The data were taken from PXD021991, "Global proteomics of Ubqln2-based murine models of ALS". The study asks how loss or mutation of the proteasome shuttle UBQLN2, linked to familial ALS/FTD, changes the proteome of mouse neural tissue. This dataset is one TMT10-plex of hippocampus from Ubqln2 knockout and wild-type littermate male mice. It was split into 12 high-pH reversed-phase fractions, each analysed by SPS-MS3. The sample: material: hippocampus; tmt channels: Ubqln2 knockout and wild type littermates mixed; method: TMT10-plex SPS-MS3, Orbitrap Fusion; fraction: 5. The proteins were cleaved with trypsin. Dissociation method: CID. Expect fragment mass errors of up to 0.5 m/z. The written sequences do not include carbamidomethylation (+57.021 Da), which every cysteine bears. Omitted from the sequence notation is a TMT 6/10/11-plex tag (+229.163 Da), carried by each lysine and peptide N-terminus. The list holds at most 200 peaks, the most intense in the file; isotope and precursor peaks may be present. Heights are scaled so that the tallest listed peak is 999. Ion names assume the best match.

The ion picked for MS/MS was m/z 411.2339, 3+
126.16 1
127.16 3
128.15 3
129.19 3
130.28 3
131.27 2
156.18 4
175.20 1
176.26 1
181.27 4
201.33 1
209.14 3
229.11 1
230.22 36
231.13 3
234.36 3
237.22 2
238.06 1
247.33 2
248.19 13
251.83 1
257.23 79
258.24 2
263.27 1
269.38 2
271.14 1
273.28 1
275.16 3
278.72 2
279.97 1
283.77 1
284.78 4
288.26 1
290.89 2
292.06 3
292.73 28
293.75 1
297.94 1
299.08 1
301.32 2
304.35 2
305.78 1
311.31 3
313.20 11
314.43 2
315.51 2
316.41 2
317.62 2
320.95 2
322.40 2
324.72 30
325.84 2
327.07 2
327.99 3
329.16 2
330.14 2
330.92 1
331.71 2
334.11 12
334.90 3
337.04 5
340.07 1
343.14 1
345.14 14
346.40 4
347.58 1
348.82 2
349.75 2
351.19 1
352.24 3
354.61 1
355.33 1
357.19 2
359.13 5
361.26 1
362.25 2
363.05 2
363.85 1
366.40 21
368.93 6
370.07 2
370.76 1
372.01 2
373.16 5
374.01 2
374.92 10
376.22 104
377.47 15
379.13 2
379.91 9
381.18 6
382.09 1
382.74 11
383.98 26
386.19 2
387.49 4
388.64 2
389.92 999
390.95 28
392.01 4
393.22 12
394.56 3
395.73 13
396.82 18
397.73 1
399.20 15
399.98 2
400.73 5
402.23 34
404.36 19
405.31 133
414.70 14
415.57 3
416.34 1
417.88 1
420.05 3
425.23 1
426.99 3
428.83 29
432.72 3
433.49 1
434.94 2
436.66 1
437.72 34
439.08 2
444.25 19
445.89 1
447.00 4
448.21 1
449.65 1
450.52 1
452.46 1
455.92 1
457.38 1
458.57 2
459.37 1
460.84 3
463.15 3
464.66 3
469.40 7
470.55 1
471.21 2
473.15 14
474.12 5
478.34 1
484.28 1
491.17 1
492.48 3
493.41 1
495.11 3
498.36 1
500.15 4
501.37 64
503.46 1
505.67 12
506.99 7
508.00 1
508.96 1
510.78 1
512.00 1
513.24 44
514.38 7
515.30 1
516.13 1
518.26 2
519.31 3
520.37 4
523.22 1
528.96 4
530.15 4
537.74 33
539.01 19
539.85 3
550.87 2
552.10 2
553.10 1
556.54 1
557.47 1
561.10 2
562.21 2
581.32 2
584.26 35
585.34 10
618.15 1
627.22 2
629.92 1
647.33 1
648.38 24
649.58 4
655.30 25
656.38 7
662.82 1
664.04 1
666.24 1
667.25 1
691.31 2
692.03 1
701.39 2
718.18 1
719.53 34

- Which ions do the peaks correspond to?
  376.22 (y1); 513.24 (y2); 257.23 (y2^2+); 584.26 (y3); 292.73 (y3^2+); 366.40 (y4^2+); 402.23 (b2); 501.37 (b3); 648.38 (b4); 324.72 (b4^2+); 719.53 (b5); 428.83 (b6^2+); 405.31 (prec-H2O^3+); 514.38 (y2 isotope); 585.34 (y3 isotope)

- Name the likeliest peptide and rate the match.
  DGVM(+15.99)AHK
Chance of being right: 99%
Other candidates: -

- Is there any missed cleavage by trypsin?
  None were missed.

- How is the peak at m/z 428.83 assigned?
  At m/z 428.83: b6^2+, corresponding to the first 6 residues (DGVMAH), charge 2+.